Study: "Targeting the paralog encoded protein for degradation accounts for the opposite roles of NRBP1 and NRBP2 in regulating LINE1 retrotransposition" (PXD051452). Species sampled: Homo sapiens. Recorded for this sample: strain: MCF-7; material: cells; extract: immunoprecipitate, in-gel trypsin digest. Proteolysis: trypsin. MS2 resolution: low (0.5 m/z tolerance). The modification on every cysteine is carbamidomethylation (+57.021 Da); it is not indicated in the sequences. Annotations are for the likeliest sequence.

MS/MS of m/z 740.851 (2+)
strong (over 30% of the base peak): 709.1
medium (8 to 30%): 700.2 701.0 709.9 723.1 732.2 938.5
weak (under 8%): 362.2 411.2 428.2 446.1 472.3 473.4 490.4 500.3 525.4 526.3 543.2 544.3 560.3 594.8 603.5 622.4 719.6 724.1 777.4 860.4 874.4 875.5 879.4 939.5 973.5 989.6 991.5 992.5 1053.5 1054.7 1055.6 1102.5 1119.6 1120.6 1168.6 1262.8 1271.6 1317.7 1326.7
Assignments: 362.2: y3 +SQK; 938.5: y8; 1053.5: y9 +D; 1326.7: y12 +GTD; 428.2: b4; 543.2: b5 +D; 991.5: b9; 1119.6: b10 +Q; 473.4: y4-NH3; 1102.5: b10-NH3; 732.2: prec-H2O++; 544.3: b5 isotope; 939.5: y8 isotope; 992.5: b9 isotope; 1120.6: b10 isotope
ID: (+26)-KGTDDSM(ox)TLQSQK
Match probability: 0.90
Mods: an acetaldehyde adduct on the N-terminus and oxidation on M7; Explained intensity: 25%; Bonds covered: 5 of 12; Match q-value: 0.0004; Protein's organism: Homo sapiens; Observed mass: 1479.687 Da; Order not shown by the fragments: G2-D4, S6-L9, S11-K13